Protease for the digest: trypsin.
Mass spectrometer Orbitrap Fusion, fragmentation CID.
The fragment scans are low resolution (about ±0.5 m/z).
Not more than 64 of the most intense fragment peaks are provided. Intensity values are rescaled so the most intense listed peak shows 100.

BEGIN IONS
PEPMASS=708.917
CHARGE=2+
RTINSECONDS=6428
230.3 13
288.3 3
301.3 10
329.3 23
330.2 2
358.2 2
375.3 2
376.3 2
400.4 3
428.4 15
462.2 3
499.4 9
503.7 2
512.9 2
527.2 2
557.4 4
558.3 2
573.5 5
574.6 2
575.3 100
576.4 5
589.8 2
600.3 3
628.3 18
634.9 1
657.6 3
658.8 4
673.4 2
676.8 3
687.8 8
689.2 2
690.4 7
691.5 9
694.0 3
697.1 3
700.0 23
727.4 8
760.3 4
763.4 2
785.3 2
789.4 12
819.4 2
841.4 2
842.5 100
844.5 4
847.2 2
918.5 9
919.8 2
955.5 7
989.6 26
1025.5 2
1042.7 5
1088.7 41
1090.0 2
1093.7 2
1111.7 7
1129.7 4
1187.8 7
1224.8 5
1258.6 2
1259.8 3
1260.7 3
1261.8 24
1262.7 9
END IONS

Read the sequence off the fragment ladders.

The precursor has m/z 708.917 and charge 2+, which gives a neutral mass of 1415.819 Da.

y ladder, read from the C-terminal end, beginning with water plus a proton (19.018):
y? 375.3: +356.3 = an unresolved gap
y? 462.2: +86.9 = S
y? 575.3: +113.1 = L/I
y? 690.4: +115.1 = D
y? 789.4: +99.0 = V
y? 918.5: +129.1 = E
y? 989.6: +71.1 = A
y? 1088.7: +99.1 = V
From the final y ion to the whole peptide (MH+): 328.1 = V with the terminal +229.16

Series: b; read from: N-terminus; start: a proton (1.007):
b1 329.3: +328.3 = V with the terminal +229.16
b2 428.4: +99.1 = V
b3 499.4: +71.0 = A
b4 628.3: +128.9 = E
b5 727.4: +99.1 = V
b6 842.5: +115.1 = D
b7 955.5: +113.0 = L/I
b8 1042.7: +87.2 = S
b9 1129.7: +87.0 = S
Subtract the last b ion from the whole peptide (MH+, less water): 269.1 = perhaps L/I + R (order unknown)

Sequence with mass gaps: (tmt)-VVAEVDLSS[269.1]. L = Leu or Ile.

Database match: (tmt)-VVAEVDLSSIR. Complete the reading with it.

269.1 Da is IR, whose residues add up to 269.185.
The whole peptide comes to 1415.819 Da, against 1415.819 measured.

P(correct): 99%
Fragment annotation: {"a1": 301.3, "b1": 329.3, "y3-NH3": 358.2, "y3": 375.3, "a2": 400.4, "b2": 428.4, "y4": 462.2, "b3": 499.4, "y5-H2O": 557.4, "y5": 575.3, "y5 13C": 576.4, "a4": 600.3, "b4": 628.3, "y6-NH3": 673.4, "y6": 690.4, "prec-H2O^2": 700.0, "b5": 727.4, "y7": 789.4, "b6": 842.5, "y8": 918.5, "b7": 955.5, "y9": 989.6, "b8": 1042.7, "y10": 1088.7, "b9-H2O": 1111.7, "b9": 1129.7, "b10-H2O": 1224.8}